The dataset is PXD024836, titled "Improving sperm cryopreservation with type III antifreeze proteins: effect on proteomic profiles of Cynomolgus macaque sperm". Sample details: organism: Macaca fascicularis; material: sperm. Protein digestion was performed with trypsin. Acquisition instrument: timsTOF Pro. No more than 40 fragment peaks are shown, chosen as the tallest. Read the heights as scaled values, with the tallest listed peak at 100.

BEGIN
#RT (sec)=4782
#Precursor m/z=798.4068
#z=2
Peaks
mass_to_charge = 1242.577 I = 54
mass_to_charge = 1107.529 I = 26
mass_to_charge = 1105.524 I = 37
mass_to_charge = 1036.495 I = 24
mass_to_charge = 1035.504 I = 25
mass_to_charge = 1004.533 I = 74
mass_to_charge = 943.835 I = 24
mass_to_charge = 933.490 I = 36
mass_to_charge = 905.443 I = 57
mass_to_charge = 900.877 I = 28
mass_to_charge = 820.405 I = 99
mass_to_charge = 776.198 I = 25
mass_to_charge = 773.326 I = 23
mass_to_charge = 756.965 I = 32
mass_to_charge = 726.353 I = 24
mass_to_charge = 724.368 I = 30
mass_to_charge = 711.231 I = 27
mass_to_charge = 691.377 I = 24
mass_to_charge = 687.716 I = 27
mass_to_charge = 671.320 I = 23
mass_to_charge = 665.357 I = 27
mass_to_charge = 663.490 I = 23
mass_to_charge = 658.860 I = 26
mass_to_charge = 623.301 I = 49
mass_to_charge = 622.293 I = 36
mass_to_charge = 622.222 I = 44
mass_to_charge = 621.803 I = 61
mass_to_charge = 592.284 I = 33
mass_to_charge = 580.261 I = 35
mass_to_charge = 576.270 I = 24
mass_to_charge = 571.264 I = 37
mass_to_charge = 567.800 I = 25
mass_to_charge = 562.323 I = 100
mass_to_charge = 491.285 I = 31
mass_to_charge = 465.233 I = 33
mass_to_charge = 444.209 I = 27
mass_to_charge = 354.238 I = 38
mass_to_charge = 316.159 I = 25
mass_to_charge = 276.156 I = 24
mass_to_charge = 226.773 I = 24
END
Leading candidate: [Formyl]-LIVHAEELAQMWK
Confidence: probable
Share of listed intensity explained: 52%
Backbone bonds with an ion: 8 of 12
Assigned peaks:
316.16  y2-NH3
354.24  b3
491.29  b4
562.32  b5
592.28  y4
621.80  y10++
623.30  b11-H2O++
671.32  y11++
691.38  b6
820.41  b7
905.44  y7
933.49  b8
1004.53  b9
1105.52  y9
1242.58  y10